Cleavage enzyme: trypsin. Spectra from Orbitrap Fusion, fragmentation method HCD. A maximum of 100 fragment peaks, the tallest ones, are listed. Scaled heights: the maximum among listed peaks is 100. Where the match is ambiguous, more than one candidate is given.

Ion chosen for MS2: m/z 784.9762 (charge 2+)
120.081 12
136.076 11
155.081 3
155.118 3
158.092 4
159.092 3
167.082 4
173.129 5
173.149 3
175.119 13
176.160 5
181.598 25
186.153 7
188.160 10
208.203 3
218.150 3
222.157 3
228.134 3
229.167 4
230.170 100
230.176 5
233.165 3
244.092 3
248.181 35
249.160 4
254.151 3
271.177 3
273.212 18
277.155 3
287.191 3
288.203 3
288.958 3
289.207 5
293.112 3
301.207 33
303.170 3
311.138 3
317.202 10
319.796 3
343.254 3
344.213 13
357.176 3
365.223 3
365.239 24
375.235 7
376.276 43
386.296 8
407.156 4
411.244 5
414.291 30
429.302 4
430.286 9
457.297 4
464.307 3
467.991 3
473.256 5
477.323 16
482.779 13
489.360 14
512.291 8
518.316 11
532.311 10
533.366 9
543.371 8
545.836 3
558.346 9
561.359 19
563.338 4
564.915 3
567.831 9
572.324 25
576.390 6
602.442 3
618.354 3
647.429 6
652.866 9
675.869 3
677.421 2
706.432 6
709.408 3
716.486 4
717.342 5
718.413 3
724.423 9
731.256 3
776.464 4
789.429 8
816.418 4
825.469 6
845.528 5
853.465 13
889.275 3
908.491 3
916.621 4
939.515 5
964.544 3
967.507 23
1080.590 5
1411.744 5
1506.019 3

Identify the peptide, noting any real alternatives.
{"[TMT6plex]-ALFYENIIK[TMT6plex]": 0.99}

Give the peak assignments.
| m/z | ion |
|---|---|
| 120.081 | F immonium |
| 136.076 | Y immonium |
| 230.170 | intact tag |
| 273.212 | a1 |
| 301.207 | b1 |
| 357.176 | internal-ENI |
| 376.276 | y1 |
| 386.296 | a2 |
| 407.156 | internal-YEN |
| 414.291 | b2 |
| 489.360 | y2 |
| 533.366 | a3 |
| 561.359 | b3 |
| 602.442 | y3 |
| 716.486 | y4 |
| 724.423 | b4 |
| 776.464 | precursor-NH3 2+ |
| 825.469 | a5 |
| 845.528 | y5 |
| 853.465 | b5 |
| 939.515 | a6 |
| 967.507 | b6 |
| 1080.590 | b7 |